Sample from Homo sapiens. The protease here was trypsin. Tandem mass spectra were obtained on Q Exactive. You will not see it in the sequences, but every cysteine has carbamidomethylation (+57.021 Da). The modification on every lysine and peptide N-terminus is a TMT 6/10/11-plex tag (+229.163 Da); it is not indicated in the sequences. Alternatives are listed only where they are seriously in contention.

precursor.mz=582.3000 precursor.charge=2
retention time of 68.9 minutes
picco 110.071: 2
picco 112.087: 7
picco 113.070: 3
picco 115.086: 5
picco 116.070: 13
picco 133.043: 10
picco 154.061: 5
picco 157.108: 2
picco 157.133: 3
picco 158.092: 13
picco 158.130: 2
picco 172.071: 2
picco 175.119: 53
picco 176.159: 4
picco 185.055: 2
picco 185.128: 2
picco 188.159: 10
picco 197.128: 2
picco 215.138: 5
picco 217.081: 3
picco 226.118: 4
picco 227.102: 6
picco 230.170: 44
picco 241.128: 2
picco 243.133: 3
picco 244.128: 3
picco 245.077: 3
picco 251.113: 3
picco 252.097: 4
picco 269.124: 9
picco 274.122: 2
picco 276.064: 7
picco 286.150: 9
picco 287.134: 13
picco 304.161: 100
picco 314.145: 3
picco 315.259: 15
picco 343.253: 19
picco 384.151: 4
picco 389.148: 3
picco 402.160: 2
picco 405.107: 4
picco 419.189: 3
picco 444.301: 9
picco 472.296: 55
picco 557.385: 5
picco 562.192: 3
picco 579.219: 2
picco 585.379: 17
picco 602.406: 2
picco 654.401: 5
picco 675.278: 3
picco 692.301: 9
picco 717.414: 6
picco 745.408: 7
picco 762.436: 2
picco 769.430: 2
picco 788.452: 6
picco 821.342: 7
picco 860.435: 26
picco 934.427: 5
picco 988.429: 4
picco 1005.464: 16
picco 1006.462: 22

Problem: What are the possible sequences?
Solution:
  LELCDER: firm

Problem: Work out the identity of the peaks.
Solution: 304.16 [y2], 472.30 [b2], 175.12 [y1], 230.17 [intact tag], 860.44 [b5], 343.25 [b1], 585.38 [b3], 315.26 [a1], 287.13 [y2-17], 158.09 [y1-17], 133.04 [imm(C(cam))], 692.30 [y5], 444.30 [a2], 286.15 [y2-18], 112.09 [imm(R-17)], 745.41 [b4], 276.06 [internal-CD], 821.34 [y6], 717.41 [a4], 215.14 [internal-EL-28], 557.39 [a3], 405.11 [internal-CDE], 243.13 [internal-EL], 562.19 [y4-17], 389.15 [internal-LCD], 217.08 [internal-DE-28], 419.19 [y3], 675.28 [y5-17], 245.08 [internal-DE], 402.16 [y3-17], 157.11 [y1-18], 274.12 [internal-LC], 579.22 [y4]